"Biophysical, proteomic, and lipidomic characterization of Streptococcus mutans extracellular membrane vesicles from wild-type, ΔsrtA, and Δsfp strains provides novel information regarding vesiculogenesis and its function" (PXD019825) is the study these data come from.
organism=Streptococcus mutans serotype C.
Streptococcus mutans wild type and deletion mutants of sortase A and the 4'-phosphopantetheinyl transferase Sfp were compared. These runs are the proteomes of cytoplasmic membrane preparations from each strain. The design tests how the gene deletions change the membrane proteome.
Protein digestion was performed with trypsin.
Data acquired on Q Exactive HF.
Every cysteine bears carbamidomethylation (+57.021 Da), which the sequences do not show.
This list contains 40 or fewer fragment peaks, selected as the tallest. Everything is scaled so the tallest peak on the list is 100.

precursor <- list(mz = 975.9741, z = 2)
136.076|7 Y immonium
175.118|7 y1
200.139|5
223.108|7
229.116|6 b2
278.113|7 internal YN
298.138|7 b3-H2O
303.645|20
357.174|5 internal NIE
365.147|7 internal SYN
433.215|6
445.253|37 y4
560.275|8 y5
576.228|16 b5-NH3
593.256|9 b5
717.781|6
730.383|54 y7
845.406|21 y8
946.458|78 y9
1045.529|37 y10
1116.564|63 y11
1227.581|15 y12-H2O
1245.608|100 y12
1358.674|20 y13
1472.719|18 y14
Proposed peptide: LDSYNIEAVTDGIDAQAR
Reliability: 99%
Modified residues: none | Formula: C82H131N23O32 | Mass error: +0.3 ppm | Explained intensity: 92% | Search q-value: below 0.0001 | From protein: 2-isopropylmalate synthase (leuA, A0AAX1K392) | Location: 445-462 | Protein's organism: Streptococcus mutans | Precursor neutral mass: 1949.934 Da | Order taken from the database: L1-D2, S3-Y4, G12-I13, A15-A17